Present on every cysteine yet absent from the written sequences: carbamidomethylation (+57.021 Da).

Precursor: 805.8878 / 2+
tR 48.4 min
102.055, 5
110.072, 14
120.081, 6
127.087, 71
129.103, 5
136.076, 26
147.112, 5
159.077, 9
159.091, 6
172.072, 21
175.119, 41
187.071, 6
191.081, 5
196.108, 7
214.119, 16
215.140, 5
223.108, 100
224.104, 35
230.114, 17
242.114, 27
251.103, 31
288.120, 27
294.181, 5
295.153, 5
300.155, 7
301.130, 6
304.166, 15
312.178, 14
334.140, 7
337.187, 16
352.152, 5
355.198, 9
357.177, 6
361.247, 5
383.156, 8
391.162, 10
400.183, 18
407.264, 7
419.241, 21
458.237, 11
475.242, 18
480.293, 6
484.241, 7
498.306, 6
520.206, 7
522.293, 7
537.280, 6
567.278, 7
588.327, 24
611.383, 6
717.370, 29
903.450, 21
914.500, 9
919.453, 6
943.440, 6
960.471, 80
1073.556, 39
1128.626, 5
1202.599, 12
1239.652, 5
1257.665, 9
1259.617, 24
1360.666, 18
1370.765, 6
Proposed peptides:
1) SYTGELGWELYHR - 0.99
Modified residues: none | Chemical formula: C74H103N19O22 | Error: +5.3 ppm | Share of listed intensity explained: 60% | Protein: Dimethylglycine dehydrogenase, mitochondrial (DMGDH, Q9UI17) | Residues: 675-687 | Organism: Homo sapiens | Measured neutral mass: 1609.761 Da
Annotated peaks: 175.119 = y1 | 312.178 = y2 | 475.242 = y3 | 588.327 = y4 | 717.370 = y5 | 903.450 = y6 | 960.471 = y7 | 1073.556 = y8 | 537.280 = y8(2+) | 1202.599 = y9 | 1259.617 = y10 | 1360.666 = y11 | 251.103 = b2 | 352.152 = b3 | 295.153 = y2-NH3 | 943.440 = y7-NH3 | 334.140 = b3-H2O | 391.162 = b4-H2O | 520.206 = b5-H2O | 223.108 = a2 | 159.077 = int TG | 187.071 = int GE | 288.120 = int TGE | 300.155 = int GEL | 301.130 = int YH | 357.177 = int GELG | 102.055 = imm(E) | 110.072 = imm(H) | 136.076 = imm(Y) | 159.091 = imm(W)

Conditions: The material is from Homo sapiens. Experimental condition: clinical group: histologically normal; time: adult; material: kidney; extract: basic reversed-phase peptide fractionation; method: basic reversed-phase fractionation, LTQ Orbitrap Velos; fraction: 24. Fragmentation mode: HCD.